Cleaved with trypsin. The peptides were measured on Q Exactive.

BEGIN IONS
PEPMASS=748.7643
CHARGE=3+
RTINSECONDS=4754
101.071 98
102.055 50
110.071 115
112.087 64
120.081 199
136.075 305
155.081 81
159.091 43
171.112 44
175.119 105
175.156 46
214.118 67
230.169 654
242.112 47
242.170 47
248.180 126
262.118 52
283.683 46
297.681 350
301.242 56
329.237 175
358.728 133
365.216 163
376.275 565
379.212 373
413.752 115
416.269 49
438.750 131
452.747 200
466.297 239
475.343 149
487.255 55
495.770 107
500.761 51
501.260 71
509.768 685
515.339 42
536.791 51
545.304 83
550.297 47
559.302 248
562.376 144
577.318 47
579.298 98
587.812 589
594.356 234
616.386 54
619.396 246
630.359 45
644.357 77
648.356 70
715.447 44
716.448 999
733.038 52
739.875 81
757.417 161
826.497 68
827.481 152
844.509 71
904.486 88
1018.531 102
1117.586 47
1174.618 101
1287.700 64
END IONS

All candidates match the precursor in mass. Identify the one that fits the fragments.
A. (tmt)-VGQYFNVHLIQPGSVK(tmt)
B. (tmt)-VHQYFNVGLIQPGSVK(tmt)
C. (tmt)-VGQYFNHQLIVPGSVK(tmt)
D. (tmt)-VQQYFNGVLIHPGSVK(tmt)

Choose B, (tmt)-VHQYFNVGLIQPGSVK(tmt).

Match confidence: confident, 99%
Assignments: 101.071 (Imm-Q) | 110.071 (Imm-H) | 120.081 (Imm-F) | 136.075 (Imm-Y) | 155.081 (int. PG) | 171.112 (int. GL) | 214.118 (int. NV) | 230.169 (intact tag) | 242.112 (int. PGS) | 262.118 (int. FN) | 297.681 (b3++) | 301.242 (a1) | 329.237 (b1) | 358.728 (y5++) | 376.275 (y1) | 379.212 (b4++) | 413.752 (y6-H2O++) | 452.747 (b5++) | 466.297 (b2) | 475.343 (y2) | 500.761 (b6-H2O++) | 509.768 (b6++) | 550.297 (b7-H2O++) | 559.302 (b7++) | 562.376 (y3) | 579.298 (b8-NH3++) | 587.812 (b8++) | 594.356 (b3) | 619.396 (y4) | 644.357 (b9++) | 716.448 (y5) | 757.417 (b4) | 826.497 (y6-H2O) | 827.481 (y6-NH3) | 844.509 (y6) | 904.486 (b5) | 1018.531 (b6) | 1117.586 (b7) | 1174.618 (b8) | 1287.700 (b9)